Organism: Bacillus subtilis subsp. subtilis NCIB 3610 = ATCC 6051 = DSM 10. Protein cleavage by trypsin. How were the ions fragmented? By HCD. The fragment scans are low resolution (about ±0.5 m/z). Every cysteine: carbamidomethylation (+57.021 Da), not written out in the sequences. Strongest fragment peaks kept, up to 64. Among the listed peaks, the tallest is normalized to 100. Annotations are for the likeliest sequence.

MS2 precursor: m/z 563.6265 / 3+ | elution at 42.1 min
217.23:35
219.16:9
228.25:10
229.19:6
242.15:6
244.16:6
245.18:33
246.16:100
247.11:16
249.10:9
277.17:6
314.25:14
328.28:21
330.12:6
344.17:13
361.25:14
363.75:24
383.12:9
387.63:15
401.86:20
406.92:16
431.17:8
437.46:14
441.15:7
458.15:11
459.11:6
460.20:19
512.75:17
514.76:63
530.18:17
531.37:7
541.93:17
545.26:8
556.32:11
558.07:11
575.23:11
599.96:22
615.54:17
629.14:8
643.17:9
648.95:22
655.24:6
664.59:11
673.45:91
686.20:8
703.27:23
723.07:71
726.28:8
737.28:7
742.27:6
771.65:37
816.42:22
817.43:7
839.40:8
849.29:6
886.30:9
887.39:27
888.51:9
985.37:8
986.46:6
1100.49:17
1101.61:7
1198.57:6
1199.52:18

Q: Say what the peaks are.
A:
246.16: y2
361.25: y3
460.20: y4
575.23: y5
703.27: y6
816.42: y7
887.39: y8
512.75: y9^2
556.32: y10^2
1198.57: y11
599.96: y11^2
673.45: y12^2
723.07: y13^2
514.76: y14^3
245.18: b2
344.17: b3
401.86: b7^2
437.46: b8^2
615.54: b11^2
217.23: a2
771.65: y14^2 or b14^2
817.43: y7 M+1
888.51: y8 M+1

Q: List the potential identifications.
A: FPVFSSHAIQDVDVK
Match confidence: near certain, 99%